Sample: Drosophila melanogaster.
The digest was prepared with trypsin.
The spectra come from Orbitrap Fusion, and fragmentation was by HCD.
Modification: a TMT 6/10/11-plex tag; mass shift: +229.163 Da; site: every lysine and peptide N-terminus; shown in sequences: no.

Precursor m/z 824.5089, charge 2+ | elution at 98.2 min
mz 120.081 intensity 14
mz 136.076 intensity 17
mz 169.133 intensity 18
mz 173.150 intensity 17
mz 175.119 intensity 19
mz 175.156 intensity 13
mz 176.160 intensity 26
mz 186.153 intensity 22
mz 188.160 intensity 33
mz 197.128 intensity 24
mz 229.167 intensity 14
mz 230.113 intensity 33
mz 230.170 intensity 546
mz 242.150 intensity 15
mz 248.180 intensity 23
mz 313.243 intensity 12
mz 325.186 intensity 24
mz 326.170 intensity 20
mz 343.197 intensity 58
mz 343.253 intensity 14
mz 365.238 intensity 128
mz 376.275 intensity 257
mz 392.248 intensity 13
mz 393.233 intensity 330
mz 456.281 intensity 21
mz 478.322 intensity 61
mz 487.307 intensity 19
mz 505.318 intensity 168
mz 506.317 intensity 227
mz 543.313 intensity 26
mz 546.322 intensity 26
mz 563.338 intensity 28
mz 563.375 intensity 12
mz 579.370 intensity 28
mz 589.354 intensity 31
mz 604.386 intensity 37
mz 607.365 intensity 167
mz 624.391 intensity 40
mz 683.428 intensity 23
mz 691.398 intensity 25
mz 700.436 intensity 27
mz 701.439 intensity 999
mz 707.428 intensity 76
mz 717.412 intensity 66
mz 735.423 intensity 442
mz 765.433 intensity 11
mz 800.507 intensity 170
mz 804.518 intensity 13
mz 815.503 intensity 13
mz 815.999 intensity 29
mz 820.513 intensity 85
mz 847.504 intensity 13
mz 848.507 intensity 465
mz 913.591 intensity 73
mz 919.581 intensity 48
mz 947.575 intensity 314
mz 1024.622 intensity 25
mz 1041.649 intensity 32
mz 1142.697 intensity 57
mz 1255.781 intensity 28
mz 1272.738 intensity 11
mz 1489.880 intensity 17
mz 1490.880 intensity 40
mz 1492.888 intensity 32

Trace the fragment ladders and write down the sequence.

The precursor, m/z 824.5089 with charge state 2+, has neutral mass 1647.003 Da.

The y series is read from the C-terminus and starts from water plus a proton (19.018):
y1 376.275: +357.257 = K(+229.16)
y2 505.318: +129.043 = E
y3 604.386: +99.068 = V
y4 701.439: +97.053 = P
y5 800.507: +99.068 = V
y6 913.591: +113.084 = L/I
y7 1041.649: +128.058 = Q
y8 1142.697: +101.048 = T
y9 1255.781: +113.084 = L/I
The whole peptide (MH+) lies 392.23 above the last y ion, matching Y with the terminal +229.16

b series from the N-terminal end, starting value H+ (1.007):
b1 393.233: +392.226 = Y with the terminal +229.16
b2 506.317: +113.084 = L/I
b3 607.365: +101.048 = T
b4 735.423: +128.058 = Q
b5 848.507: +113.084 = L/I
b6 947.575: +99.068 = V
b(n) 1272.738: +325.163 = an unassigned stretch
The last b ion falls 357.26 short of MH+ minus water, which corresponds to K(+229.16)

The peptide YLTQLVPVEK is the match, with a theoretical mass of 1647.001 Da. The mass differences alone cannot distinguish L from I.

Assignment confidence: 0.99
What each peak is:
376.275,y1
505.318,y2
604.386,y3
701.439,y4
800.507,y5
913.591,y6
1041.649,y7
1142.697,y8
1255.781,y9
393.233,b1
506.317,b2
607.365,b3
735.423,b4
848.507,b5
947.575,b6
1272.738,b9
487.307,y2-H2O
683.428,y4-H2O
392.248,y5-NH3++
1024.622,y7-NH3
563.338,y8-NH3++
589.354,b3-H2O
717.412,b4-H2O
365.238,a1
478.322,a2
579.370,a3
707.428,a4
820.513,a5
919.581,a6
815.503,precursor-H2O++
815.999,precursor-NH3++
169.133,VP-CO internal
197.128,VP internal
230.113,TQ internal
242.150,QL internal
325.186,LTQ-H2O internal
326.170,PVE internal
343.197,LTQ internal
456.281,LTQL internal
136.076,immonium Y
230.170,intact tag